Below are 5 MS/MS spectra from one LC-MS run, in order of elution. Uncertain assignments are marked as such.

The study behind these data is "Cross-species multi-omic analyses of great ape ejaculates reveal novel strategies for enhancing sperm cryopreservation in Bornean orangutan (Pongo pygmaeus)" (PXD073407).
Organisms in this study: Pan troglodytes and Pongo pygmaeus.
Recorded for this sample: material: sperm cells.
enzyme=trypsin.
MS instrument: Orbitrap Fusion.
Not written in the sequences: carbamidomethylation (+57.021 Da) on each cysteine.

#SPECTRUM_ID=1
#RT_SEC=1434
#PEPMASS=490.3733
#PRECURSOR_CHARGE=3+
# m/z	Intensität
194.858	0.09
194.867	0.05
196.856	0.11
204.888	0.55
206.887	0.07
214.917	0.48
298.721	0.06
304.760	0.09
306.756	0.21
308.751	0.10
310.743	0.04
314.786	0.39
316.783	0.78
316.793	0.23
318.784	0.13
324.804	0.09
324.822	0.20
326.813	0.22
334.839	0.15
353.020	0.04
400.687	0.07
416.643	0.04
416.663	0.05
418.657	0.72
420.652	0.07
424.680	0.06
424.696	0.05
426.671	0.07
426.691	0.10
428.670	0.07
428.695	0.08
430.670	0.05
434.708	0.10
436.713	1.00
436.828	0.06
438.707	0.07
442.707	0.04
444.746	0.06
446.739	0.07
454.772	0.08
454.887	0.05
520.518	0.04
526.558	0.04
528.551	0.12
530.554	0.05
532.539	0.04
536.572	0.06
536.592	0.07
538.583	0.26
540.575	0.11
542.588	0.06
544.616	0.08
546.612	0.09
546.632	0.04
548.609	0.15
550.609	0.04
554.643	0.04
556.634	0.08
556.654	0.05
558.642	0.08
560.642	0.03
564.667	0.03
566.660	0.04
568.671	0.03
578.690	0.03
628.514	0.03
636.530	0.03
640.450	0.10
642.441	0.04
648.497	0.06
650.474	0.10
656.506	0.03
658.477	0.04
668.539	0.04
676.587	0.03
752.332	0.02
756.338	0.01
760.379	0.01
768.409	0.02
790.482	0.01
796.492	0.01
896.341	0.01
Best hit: none found
Precursor neutral mass: 1468.098 Da

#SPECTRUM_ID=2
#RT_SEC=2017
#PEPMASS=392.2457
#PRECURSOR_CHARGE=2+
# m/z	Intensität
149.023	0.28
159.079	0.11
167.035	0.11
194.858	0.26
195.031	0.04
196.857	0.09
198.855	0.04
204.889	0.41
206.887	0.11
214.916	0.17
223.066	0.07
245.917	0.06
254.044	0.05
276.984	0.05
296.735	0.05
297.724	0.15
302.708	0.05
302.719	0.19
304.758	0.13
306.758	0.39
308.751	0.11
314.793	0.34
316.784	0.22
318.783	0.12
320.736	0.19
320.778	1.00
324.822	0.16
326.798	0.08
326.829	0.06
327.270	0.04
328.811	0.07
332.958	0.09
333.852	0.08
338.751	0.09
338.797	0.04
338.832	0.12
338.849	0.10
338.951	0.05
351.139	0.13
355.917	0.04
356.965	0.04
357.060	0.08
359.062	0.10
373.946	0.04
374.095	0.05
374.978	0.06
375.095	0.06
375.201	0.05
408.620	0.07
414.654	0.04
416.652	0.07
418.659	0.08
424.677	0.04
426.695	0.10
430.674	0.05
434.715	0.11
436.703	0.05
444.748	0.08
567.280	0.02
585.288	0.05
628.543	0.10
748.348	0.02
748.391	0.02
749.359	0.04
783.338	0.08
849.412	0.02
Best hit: no confident match
Precursor neutral mass: 782.477 Da

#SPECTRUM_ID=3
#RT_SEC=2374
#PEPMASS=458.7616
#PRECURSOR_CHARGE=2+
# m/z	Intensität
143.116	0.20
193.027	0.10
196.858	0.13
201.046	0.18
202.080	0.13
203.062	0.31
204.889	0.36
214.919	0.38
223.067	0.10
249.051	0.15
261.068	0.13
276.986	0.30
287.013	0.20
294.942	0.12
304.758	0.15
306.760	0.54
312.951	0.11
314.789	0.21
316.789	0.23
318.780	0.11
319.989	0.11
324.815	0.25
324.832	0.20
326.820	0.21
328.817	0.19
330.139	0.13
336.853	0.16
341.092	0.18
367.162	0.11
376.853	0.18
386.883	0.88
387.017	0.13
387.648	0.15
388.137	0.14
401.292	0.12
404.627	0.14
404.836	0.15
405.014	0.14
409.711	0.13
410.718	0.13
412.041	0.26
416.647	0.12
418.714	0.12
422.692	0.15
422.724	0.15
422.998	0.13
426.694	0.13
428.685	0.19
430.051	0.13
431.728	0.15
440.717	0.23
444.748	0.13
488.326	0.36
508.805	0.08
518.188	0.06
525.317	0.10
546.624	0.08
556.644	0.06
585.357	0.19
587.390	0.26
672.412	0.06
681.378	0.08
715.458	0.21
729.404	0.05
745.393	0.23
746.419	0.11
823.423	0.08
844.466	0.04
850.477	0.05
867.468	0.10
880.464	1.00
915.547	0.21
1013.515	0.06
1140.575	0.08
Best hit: SNQVSLLR
Certainty: 90%
Bond coverage: 4 of 7 | Precursor neutral mass: 915.509 Da
Assignments: 488.326 y4+ | 587.390 y5+ | 715.458 y6+ | 202.080 b2+ | 330.139 b3+ | 401.292 y3+

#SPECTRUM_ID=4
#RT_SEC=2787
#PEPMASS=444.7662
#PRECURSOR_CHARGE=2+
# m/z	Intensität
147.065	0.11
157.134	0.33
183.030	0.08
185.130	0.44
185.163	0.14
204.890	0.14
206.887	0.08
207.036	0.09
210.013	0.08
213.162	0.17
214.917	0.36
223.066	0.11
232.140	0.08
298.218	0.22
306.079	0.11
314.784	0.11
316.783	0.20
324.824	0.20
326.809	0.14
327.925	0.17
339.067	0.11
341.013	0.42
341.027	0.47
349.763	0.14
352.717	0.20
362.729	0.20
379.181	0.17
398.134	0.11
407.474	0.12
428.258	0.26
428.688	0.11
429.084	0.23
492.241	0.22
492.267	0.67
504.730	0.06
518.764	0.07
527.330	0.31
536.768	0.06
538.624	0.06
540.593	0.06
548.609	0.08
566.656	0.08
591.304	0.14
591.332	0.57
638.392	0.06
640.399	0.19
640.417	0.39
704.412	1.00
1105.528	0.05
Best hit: ALLVLM[Oxidation]GR
Certainty: 99%
Bond coverage: 5 of 7 | Precursor neutral mass: 887.518 Da
Assignments: 704.412 y6+ | 492.267 y4+ | 591.332 y5+ | 185.130 b2+ | 640.417 y6-CH4SO+ | 157.134 a2+ | 298.218 b3+ | 352.717 y6++ | 379.181 y3+ | 232.140 y2+

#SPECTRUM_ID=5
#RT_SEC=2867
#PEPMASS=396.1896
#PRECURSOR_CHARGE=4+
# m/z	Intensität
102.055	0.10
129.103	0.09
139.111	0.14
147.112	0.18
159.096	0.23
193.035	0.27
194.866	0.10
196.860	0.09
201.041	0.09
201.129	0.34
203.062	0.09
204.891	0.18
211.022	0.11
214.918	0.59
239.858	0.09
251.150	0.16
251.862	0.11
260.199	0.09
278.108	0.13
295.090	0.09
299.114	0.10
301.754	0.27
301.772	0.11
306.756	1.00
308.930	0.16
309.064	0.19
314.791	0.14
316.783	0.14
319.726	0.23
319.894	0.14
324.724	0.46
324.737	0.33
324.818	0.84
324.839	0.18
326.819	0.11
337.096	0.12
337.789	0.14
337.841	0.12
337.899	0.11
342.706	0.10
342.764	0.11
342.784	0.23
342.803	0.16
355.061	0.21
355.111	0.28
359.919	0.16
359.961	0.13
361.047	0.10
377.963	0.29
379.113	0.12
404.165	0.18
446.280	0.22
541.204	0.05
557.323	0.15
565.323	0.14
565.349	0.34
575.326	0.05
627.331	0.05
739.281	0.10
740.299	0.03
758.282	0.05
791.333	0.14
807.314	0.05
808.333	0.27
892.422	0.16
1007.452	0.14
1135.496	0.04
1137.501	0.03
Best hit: LHCSGHDLSEWLK
Certainty: 90%
Bond coverage: 6 of 12 | Precursor neutral mass: 1580.729 Da
Assignments: 446.280 y3+ | 404.165 b7++ | 147.112 y1+ | 251.150 b2+ | 1007.452 b9+ | 102.055 immonium E | 129.103 y1-H2O+ | 260.199 y2+ | 575.326 y4+ | 807.314 b7+